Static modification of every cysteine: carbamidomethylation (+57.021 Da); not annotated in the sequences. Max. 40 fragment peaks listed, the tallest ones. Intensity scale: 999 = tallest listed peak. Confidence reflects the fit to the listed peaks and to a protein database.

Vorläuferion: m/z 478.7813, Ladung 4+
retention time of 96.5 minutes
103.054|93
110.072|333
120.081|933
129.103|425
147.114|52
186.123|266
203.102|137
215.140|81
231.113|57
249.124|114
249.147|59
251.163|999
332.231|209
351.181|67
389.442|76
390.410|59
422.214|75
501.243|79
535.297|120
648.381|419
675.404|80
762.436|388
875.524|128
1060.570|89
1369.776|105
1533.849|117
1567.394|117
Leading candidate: IIHGVGALEFLSTLEGKK
Match confidence: fairly confident
PTMs: none
Mass error: +6.9 ppm
Bonds covered: 6 of 17
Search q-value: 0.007
Observed mass: 1911.096 Da
Peak identities: 110.072 immonium H, 120.081 immonium F, 129.103 y_1-H2O, 147.114 y_1, 186.123 internal GK, 215.140 internal TL, 332.231 y_3, 351.181 internal HGVG, 648.381 b_7, 675.404 y_6, 762.436 y_7, 875.524 y_8

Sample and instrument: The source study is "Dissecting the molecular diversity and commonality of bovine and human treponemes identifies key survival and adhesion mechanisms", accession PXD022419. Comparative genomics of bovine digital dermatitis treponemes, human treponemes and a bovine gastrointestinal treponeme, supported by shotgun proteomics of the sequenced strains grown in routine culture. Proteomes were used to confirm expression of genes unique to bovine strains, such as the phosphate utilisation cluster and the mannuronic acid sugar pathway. The sample: organism: Treponema sp. T19; material: cell pellet. Enzyme used for proteolysis: trypsin. Tandem mass spectra were obtained on Q Exactive.